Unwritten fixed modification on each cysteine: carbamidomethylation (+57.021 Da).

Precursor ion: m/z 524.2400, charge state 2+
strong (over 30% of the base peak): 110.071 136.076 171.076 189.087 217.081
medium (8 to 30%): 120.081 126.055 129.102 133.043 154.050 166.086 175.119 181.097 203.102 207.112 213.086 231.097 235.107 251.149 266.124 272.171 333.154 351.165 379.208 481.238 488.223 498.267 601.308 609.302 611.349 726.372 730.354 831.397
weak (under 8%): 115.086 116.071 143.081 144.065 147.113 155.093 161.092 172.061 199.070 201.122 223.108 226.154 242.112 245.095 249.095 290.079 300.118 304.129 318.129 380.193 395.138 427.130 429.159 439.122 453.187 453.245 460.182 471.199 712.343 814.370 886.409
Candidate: SETEIHQGF [0.99]
Elemental formula: C45H66N12O17; Error: -1.4 ppm; Explained intensity: 54%; Protein match: Corticosteroid-binding globulin (SERPINA6, P08185); Protein positions: 101-109; Protein's organism: Homo sapiens
Annotated peaks: 166.086 (y_1), 223.108 (y_2), 351.165 (y_3), 488.223 (y_4), 601.308 (y_5), 730.354 (y_6), 831.397 (y_7), 217.081 (b_2), 318.129 (b_3), 333.154 (y_3-H2O), 471.199 (y_4-NH3), 712.343 (y_6-H2O), 814.370 (y_7-NH3), 199.070 (b_2-H2O), 300.118 (b_3-H2O), 429.159 (b_4-H2O), 189.087 (a_2), 203.102 (internal-ET-CO), 213.086 (internal-ET-H2O), 231.097 (internal-ET), 251.149 (internal-IH), 266.124 (internal-HQ), 379.208 (internal-IHQ), 380.193 (internal-EIH), 481.238 (internal-TEIH), 110.071 (imm. H), 120.081 (imm. F)

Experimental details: The sample comes from Homo sapiens. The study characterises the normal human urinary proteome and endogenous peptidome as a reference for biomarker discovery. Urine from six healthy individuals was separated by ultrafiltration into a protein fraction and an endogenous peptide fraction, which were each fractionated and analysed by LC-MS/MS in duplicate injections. Sample details: material: urine; clinical group: healthy; extract: protein fraction (ultrafiltration retentate, digested); fraction: fraction 3-5; method: LC-MS/MS, Q Exactive. Method used for fragmentation: HCD.